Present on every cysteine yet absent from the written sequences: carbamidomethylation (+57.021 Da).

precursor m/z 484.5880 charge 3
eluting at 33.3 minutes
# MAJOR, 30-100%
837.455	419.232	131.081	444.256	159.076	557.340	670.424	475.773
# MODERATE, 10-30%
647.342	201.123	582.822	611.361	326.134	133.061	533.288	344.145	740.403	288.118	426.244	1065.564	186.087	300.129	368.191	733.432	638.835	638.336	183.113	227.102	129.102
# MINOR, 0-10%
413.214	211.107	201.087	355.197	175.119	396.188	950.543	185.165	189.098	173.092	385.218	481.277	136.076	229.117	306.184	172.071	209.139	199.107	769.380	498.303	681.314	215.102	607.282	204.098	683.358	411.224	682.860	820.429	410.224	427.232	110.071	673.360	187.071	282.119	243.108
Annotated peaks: 175.119: y1, 426.244: y4, 611.361: y6, 306.184: y6²⁺, 740.403: y7, 837.455: y8, 419.232: y8²⁺, 950.543: y9, 475.773: y9²⁺, 1065.564: y10, 533.288: y10²⁺, 582.822: y11²⁺, 647.342: y12²⁺, 682.860: y13²⁺, 159.076: b2, 288.118: b3, 820.429: y8-NH3, 410.224: y8-H2O²⁺, 638.336: y12-H2O²⁺, 638.835: y12-NH3²⁺, 131.081: a2, 173.092: AE-CO internal, 199.107: PE-CO internal, 201.087: AE internal, 201.123: EV-CO internal, 211.107: EV-H2O internal, 215.102: VD internal, 227.102: PE internal, 229.117: EV internal, 326.134: EVD-H2O internal, 344.145: EVD internal, 355.197: PEK internal, 683.358: y13²⁺ M+1
Top candidate: SAEVDLPEKGPGPR
Reliability: 0.99
Next best: none
Modifications: none
Formula: C62H102N18O22
Species: Homo sapiens
Order not shown by the fragments: K9-G10, P11-P13

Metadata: The analysed material came from Homo sapiens. Fragmentation type: HCD.